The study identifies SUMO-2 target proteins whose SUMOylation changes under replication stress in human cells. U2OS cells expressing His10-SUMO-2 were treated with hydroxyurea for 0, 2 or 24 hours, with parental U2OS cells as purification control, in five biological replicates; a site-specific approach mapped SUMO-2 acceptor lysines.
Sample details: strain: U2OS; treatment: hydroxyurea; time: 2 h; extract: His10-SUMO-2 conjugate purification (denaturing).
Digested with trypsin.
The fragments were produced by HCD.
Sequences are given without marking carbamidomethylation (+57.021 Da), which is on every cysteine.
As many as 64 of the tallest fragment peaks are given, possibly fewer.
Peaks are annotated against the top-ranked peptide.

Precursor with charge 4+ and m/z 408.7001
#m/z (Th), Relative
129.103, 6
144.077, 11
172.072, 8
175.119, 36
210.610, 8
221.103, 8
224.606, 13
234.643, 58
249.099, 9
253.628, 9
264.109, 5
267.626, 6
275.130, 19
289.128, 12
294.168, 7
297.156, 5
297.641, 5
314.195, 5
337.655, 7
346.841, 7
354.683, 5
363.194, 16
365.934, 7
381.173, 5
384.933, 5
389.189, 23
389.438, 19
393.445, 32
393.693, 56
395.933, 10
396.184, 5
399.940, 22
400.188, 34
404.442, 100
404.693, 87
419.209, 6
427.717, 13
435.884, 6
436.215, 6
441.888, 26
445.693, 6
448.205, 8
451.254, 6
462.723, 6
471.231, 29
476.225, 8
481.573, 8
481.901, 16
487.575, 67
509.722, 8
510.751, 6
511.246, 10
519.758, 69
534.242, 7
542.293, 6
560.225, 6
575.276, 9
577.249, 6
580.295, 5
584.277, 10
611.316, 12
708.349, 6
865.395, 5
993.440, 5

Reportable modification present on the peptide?
Yes, namely carbamylation on the N-terminus.

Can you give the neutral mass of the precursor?
Evaluating 4 × (m/z − 1.00728) gives 1630.771 Da.

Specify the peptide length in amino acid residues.
12 residues in total.

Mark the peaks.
{"175.119": "y1+ +R", "234.643": "y3++ +HR", "363.194": "y5++ +QE", "427.717": "y6++ +E", "471.231": "y7++ +S", "519.758": "y8++ +P", "346.841": "y8+++", "584.277": "y9++ +E", "441.888": "y10+++ +R", "487.575": "y11+++ +H", "365.934": "y11++++", "172.072": "b1+ +[+43.0058]-Q", "297.641": "b4++ +HRE", "314.195": "y2-NH3+", "451.254": "y3-NH3+", "580.295": "y4-NH3+", "708.349": "y5-NH3+", "354.683": "y5-NH3++", "462.723": "y7-NH3++", "510.751": "y8-H2O++", "511.246": "y8-NH3++", "575.276": "y9-H2O++", "448.205": "b3-NH3+", "224.606": "b3-NH3++", "577.249": "b4-NH3+", "289.128": "b4-NH3++", "337.655": "b5-NH3++", "381.173": "b6-NH3++", "445.693": "b7-NH3++", "509.722": "b8-NH3++", "144.077": "a1+", "404.442": "parent-NH3++++", "294.168": "int HR", "404.693": "parent-NH3++++ 13C"}

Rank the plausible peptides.
[+43.0058]-QHREPSEQEHRR [confident]